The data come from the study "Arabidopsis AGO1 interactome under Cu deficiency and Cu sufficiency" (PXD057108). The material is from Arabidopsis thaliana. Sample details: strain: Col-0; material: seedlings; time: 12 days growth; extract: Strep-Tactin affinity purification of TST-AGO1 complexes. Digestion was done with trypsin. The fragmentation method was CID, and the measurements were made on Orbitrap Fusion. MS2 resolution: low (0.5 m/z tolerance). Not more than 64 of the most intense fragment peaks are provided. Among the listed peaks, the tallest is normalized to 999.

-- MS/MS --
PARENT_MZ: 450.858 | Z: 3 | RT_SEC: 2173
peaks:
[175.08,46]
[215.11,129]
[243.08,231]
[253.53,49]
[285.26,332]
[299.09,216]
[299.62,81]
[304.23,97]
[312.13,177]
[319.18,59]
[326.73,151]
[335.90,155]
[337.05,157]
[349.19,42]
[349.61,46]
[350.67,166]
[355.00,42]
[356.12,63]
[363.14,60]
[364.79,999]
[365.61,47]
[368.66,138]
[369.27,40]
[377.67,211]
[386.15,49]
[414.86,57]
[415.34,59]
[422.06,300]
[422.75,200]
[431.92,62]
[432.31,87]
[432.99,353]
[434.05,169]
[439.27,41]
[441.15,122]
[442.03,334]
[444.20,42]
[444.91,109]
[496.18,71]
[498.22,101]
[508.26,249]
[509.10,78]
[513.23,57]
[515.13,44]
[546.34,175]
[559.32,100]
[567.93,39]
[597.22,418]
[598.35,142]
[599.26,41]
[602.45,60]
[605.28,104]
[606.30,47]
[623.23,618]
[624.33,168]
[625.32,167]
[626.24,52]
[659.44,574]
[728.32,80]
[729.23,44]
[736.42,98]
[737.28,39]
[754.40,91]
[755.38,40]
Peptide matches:
1. AHEC(+57.02)VMDGFER - 99%
Elemental formula: C55H83N17O19S2
Calculated monoisotopic mass: 1349.5493 Da
Backbone bonds with an ion: 6 of 10
Assigned peaks:
m/z 364.79: b6²⁺
m/z 623.23: y5
m/z 597.22: b5
m/z 422.06: b7²⁺
m/z 508.26: y4
m/z 299.09: b5²⁺
m/z 377.67: y6²⁺
m/z 312.13: y5²⁺
m/z 624.33: y5 isotope
m/z 598.35: b5 isotope
m/z 444.91: parent-H2O³⁺
m/z 498.22: b4
m/z 304.23: y2
m/z 754.40: y6
m/z 728.32: b6
m/z 509.10: y4 isotope
m/z 175.08: y1
m/z 729.23: b6 isotope
m/z 755.38: y6 isotope